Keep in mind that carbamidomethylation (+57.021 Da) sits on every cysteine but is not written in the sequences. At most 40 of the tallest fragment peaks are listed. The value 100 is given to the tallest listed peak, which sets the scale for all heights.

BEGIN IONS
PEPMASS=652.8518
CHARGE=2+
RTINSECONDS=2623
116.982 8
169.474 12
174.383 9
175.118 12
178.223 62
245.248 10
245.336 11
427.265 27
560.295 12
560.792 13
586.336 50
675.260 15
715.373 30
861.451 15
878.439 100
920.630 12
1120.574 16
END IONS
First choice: ALK(+114.04)YEPTNVR (99%)
Mods: a diglycine remnant of ubiquitin on K3; Molecular formula: C57H93N17O18; Calculated mass: 1303.6884 Da; Backbone bonds with an ion: 5 of 9; Protein match: General transcription factor 3C polypeptide 3 (GTF3C3, Q9Y5Q9); Order taken from the database: A1-L2, P6-V9
Explained peaks: 175.12: y1, 427.27: b3, 560.79: y8++, 586.34: y5, 715.37: y6, 878.44: y7, 1120.57: y8

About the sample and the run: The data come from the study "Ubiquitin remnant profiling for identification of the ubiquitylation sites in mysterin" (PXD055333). Species: Homo sapiens. Recorded for this sample: strain: HEK293T; material: cells; genotype: mysterin RING finger and ATPase mutant (H4014N/K2426A/K2775A) overexpression; extract: K-ε-GG ubiquitin remnant peptide enrichment. Digestion was done with trypsin. Instrument: Orbitrap Fusion Lumos, HCD.